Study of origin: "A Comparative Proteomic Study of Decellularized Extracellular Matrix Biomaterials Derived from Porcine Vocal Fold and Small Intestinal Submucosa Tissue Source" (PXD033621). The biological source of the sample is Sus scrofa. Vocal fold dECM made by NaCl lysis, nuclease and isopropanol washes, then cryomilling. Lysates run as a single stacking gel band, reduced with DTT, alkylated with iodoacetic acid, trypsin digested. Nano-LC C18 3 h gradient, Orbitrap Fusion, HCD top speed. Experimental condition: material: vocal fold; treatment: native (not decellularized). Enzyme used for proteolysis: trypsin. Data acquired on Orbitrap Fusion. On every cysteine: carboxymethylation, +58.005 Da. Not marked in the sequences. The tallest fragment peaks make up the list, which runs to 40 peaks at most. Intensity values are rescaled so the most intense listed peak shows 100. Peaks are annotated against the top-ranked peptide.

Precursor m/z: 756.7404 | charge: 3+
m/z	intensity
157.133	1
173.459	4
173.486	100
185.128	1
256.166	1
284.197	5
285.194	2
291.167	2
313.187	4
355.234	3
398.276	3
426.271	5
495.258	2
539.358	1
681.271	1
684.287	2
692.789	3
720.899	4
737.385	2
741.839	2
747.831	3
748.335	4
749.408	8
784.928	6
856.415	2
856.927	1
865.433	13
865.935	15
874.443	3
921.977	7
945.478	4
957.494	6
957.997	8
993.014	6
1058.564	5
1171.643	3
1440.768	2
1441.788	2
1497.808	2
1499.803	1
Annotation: internal IAA 256.166, b3 284.197, y3 291.167, b4 355.234, a5 398.276, b5 426.271, y5 495.258, b6 539.358, y14²⁺ 720.899, y7 737.385, y15²⁺ 749.408, y16²⁺ 784.928, y17-NH3²⁺ 856.927, y17²⁺ 865.433, y17²⁺ isotope 865.935, y8 874.443, y18²⁺ 921.977, y9 945.478, y19²⁺ 957.494, y19²⁺ isotope 957.997, y20²⁺ 993.014, y10 1058.564, y11 1171.643, y15 1497.808
Shortlist:
1. GLIAAICAGPTALLAHEIGFGSK | 0.99
Elemental formula: C102H166N26O30S
Monoisotopic mass: 2267.1984 Da
Share of listed intensity explained: 47%
Backbone bonds with an ion: 14 of 22
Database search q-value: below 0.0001
Order taken from the database: G1-I3, P10-A12, E17-I18, G19-F20, G21-K23